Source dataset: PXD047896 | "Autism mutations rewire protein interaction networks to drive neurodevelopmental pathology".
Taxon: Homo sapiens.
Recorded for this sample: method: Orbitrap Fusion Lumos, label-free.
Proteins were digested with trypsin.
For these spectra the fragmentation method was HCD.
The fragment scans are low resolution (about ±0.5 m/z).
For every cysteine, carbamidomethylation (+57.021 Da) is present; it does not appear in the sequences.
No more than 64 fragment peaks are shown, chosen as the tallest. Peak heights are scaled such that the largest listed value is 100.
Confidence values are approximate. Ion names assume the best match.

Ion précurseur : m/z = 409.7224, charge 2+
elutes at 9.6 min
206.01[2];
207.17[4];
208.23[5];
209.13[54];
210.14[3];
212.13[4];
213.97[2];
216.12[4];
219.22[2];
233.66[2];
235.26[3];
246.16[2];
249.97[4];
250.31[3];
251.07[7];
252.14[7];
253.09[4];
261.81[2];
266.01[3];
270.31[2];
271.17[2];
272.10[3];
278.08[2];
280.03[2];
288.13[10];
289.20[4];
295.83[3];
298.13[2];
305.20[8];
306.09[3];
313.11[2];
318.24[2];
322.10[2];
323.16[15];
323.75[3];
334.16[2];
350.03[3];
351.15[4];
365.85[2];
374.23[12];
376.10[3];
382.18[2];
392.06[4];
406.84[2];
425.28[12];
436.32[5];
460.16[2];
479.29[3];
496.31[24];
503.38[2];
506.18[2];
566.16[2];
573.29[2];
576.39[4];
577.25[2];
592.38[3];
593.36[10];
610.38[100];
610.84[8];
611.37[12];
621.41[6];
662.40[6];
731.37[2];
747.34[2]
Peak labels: {"y2 +LR": 288.13, "y3 +H": 425.28, "y4 +A": 496.31, "y5 +N": 610.38, "y6 +H": 747.34, "y6^2+": 374.23, "b2 +AH": 209.13, "b3 +N": 323.16, "y4-NH3": 479.29, "y5-H2O": 592.38, "y5-NH3": 593.36, "b3-H2O": 305.20, "b4-H2O": 376.10}
Peptide matches:
#1 AHNAHLR (prob. 0.99)
PTMs: none; Precursor error: -0.6 ppm; Protein: Leucine zipper putative tumor suppressor 2 (LZTS2, Q9BRK4); Protein positions: 115-121; Residues whose order the peaks leave open: L6-R7